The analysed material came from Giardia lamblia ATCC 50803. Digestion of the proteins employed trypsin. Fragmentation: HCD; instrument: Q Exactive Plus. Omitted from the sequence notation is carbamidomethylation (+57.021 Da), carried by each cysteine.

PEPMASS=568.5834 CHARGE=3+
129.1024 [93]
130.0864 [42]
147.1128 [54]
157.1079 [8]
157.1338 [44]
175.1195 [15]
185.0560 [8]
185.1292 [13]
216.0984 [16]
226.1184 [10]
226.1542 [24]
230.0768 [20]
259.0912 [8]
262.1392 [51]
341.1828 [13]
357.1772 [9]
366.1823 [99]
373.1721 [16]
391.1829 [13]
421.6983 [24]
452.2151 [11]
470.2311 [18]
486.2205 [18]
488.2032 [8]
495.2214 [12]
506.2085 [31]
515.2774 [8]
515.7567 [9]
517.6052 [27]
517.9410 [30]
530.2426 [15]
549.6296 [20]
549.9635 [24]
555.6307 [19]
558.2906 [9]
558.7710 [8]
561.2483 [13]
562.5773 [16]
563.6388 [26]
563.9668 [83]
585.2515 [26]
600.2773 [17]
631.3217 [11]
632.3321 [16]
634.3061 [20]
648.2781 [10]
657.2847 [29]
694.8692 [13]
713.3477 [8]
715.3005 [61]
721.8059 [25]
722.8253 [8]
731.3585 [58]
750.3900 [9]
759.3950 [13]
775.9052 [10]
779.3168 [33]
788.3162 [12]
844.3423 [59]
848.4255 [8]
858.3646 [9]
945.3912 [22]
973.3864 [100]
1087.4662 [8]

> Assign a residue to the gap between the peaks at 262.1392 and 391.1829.
Gap 129.0437: glutamate (E), residue mass 129.0426.

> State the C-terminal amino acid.
K (lysine).

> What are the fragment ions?
129.1024 -> y1-18; 130.0864 -> y1-17; 147.1128 -> y1; 226.1542 -> internal-PK; 230.0768 -> b2; 259.0912 -> internal-EE; 262.1392 -> y2; 341.1828 -> internal-PKD; 357.1772 -> y6-18^2+; 366.1823 -> y6^2+; 373.1721 -> y3-18; 391.1829 -> y3; 421.6983 -> y7-18^2+; 486.2205 -> y8-18^2+; 488.2032 -> y4-18; 495.2214 -> y8^2+; 506.2085 -> y4; 530.2426 -> y13^3+; 562.5773 -> parent-18^3+; 585.2515 -> internal-PKDED; 600.2773 -> b5; 634.3061 -> y5; 648.2781 -> b11-18^2+; 657.2847 -> b11^2+; 713.3477 -> y6-18; 715.3005 -> b6; 721.8059 -> b12^2+; 731.3585 -> y6; 779.3168 -> b13^2+; 844.3423 -> b7; 945.3912 -> a8; 973.3864 -> b8

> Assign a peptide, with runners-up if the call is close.
#1 DNVRDDEEPKDEDK (prob. 0.99)